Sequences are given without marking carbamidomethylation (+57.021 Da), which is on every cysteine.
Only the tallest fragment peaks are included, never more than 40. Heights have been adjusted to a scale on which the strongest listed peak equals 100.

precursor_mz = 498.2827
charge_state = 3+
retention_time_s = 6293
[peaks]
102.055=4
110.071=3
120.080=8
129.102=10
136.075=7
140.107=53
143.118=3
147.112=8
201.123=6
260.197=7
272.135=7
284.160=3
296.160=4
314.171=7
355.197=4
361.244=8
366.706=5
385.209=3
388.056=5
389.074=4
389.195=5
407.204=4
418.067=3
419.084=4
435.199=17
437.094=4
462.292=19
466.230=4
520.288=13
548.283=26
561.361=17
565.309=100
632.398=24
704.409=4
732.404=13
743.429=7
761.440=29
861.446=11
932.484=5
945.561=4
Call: RDYLK(prop)EAVTTLK, 90%
Calculated mass: 1491.8297 Da | Share of listed intensity explained: 57% | Backbone bonds with an ion: 10 of 11 | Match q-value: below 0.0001 | Source protein: Leucine-rich PPR motif-containing protein, mitochondrial (LRPPRC, P42704) | Residues: 1117-1128 | Organism: Homo sapiens | Neutral mass: 1491.826 Da
Interpreted peaks: 102.055 = imm(E) | 129.102 = y1-18 | 136.075 = imm(Y) | 147.112 = y1 | 201.123 = int(VT) | 260.197 = y2 | 272.135 = b2 | 296.160 = int(K(prop)E-18) | 314.171 = int(K(prop)E) | 361.244 = y3 | 366.706 = b5^2 | 385.209 = int(K(prop)EA) | 407.204 = a3 | 435.199 = b3 | 462.292 = y4 | 520.288 = a4 | 548.283 = b4 | 561.361 = y5 | 632.398 = y6 | 704.409 = a5 | 732.404 = b5 | 743.429 = y7-18 | 761.440 = y7 | 861.446 = b6 | 932.484 = b7 | 945.561 = y8

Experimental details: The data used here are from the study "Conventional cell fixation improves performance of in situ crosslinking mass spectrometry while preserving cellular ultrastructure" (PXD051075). Species listed for the study: Escherichia coli and Homo sapiens. Sample details: strain: A549; material: cells; treatment: 4% formaldehyde fixation; dose: 1 mM labeling reagent; time: 30 min labeling; medium: Ham's F-12K with 10% FBS. The protease here was trypsin. Tandem mass spectra were obtained on Orbitrap Eclipse by means of HCD fragmentation.